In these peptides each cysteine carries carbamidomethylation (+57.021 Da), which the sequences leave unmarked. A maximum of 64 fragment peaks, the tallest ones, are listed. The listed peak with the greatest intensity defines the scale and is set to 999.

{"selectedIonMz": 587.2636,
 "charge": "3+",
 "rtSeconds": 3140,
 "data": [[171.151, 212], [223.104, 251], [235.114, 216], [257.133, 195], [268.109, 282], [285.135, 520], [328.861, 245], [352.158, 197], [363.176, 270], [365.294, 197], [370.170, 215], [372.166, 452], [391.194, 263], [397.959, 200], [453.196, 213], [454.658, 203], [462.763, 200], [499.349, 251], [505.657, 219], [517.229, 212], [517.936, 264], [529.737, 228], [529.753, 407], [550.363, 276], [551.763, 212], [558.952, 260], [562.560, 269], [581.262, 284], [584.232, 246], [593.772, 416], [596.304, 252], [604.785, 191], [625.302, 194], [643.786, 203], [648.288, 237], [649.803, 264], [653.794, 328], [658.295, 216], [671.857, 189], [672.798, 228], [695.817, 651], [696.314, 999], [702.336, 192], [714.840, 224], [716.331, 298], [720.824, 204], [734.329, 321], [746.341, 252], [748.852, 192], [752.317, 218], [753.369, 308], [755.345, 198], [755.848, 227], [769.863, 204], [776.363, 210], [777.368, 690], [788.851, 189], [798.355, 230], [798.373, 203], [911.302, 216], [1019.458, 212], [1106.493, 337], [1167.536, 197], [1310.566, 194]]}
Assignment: FHSPQHPPEEFGFGF (almost certain, 99%)
Elemental formula: C85H106N20O22
Matched intensity: 33%
Bonds covered: 7 of 14
Source protein: HCLS1-associated protein X-1 (HAX1, O00165)
Location: 51-65
Neutral mass: 1758.769 Da
Fragment ions: 223.104 (y_2 +GF), 370.170 (y_3 +F), 285.135 (b_2 +FH), 372.166 (b_3 +S), 235.114 (b_4++ +P), 734.329 (b_6 +QH), 593.772 (b_10++), 695.817 (b_12++ +FG), 798.355 (y_14-NH3++), 716.331 (b_6-H2O), 658.295 (b_11-H2O++), 788.851 (b_14-H2O++), 581.262 (precursor-H2O+++), 363.176 (internal PQH), 453.196 (internal PPEE), 696.314 (b_12++ M+1)

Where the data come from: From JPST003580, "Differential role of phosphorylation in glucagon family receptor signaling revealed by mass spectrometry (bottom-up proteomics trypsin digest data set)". Biological source: Homo sapiens. Recorded for this sample: strain: FreeStyle 293-F; material: cells; treatment: glucagon (1-29); dose: 1 µM; time: 10 min. Cleavage enzyme: trypsin.